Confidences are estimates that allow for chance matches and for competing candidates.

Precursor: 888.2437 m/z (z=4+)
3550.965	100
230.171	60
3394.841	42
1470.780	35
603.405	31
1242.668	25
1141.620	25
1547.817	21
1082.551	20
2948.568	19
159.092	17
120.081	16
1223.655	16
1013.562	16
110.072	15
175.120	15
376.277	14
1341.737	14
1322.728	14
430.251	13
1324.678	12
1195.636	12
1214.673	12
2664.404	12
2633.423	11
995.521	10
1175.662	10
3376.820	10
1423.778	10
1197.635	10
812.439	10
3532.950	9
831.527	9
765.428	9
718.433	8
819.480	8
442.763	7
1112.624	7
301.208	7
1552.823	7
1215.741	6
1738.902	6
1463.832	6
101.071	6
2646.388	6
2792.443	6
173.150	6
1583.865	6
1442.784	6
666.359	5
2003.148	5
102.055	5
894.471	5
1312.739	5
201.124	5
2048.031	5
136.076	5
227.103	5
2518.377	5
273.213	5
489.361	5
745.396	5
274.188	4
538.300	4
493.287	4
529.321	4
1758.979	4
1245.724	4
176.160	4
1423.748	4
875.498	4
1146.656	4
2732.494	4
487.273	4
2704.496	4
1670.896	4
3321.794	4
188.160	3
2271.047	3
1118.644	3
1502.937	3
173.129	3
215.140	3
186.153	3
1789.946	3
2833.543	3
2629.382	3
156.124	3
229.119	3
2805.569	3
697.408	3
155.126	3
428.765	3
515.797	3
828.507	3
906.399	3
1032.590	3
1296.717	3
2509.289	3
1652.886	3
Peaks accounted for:
- 376.28: y1
- 489.36: y2
- 603.41: y3
- 718.43: y4
- 819.48: y5
- 1032.59: y7
- 1502.94: y9
- 2003.15: y13
- 2805.57: y18
- 301.21: b1
- 430.25: b2
- 529.32: b3
- 745.40: b5
- 1215.74: b7
- 1547.82: b10
- 1789.95: b12
- 2048.03: b14
- 2518.38: b16
- 273.21: a1
- 102.06: E immonium
- 230.17: tag ion
Best match: (+229.16)-AEVSELK(+229.16)C(+57.02)GDLEEELK(+229.16)NVTN(+0.98)NLK(+229.16), very strong, 98%
Elemental formula: C142[13C]16H265N33[15N]4O51S | Precursor error: +1.1 ppm | Matched intensity: 23% | Species: Homo sapiens | Residues the ladder does not order: S4-E5, L6-K7, C8-D10, L11-E12, L15-K16, N17-V18

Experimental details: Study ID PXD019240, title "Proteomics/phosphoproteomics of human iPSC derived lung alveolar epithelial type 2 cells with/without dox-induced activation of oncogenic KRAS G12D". Species sampled: Homo sapiens. Sample details: strain: iPSC line with NKX2-1 GFP and SFTPC tdTomato reporters; material: iPSC-derived alveolar epithelial type 2 cells; genotype: doxycycline-inducible KRAS G12D in AAVS1; extract: whole proteome; tmt mix: doxycycline vs vehicle. Digested with trypsin. The instrument in this experiment was Q Exactive HF-X. Multiply charged fragments may be listed at their singly charged m/z, since the data were charge-deconvoluted.